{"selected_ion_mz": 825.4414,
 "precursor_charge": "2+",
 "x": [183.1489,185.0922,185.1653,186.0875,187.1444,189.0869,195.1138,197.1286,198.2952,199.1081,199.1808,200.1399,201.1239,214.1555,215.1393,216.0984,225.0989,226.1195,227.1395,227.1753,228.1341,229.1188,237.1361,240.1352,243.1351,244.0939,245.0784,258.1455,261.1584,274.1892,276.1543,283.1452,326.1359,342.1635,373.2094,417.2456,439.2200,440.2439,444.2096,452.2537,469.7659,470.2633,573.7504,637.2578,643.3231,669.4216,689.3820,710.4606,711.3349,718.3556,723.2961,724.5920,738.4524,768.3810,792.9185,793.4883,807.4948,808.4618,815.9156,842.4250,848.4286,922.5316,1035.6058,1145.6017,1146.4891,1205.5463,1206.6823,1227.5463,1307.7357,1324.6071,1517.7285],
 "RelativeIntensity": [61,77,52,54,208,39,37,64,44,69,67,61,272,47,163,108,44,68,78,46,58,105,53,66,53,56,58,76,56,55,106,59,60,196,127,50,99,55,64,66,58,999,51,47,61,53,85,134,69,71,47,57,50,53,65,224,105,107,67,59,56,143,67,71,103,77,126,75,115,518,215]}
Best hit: DLNTGNIEPILPPEK
Est. probability: 99%
PTMs: none; Matched intensity: 36%; Bonds covered: 9 of 14; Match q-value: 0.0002; Protein's organism: Saccharomyces cerevisiae; Stretches of unproven order: D1-L2, G5-N6, P9-L11, E14-K15
Assigned peaks: 470.2633 [y4], 201.1239 [a2], 793.4883 [y7], 922.5316 [y8], 373.2094 [y3], 1206.6823 [y11], 1307.7357 [y12], 276.1543 [y2], 229.1188 [b2], 258.1455 [y2-H2O], 711.3349 [b7-NH3], 1035.6058 [y9], 452.2537 [y4-H2O], 444.2096 [b4], 326.1359 [b3-NH3]

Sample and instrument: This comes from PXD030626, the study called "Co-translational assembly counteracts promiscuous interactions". Species sampled: Saccharomyces cerevisiae. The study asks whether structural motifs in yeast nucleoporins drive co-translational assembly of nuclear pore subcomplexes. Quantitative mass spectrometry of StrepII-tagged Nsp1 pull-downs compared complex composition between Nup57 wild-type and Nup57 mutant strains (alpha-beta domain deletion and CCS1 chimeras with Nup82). Enzyme: trypsin. Instrument: Orbitrap Fusion Lumos. Note that fragments of known charge are reported as if singly charged.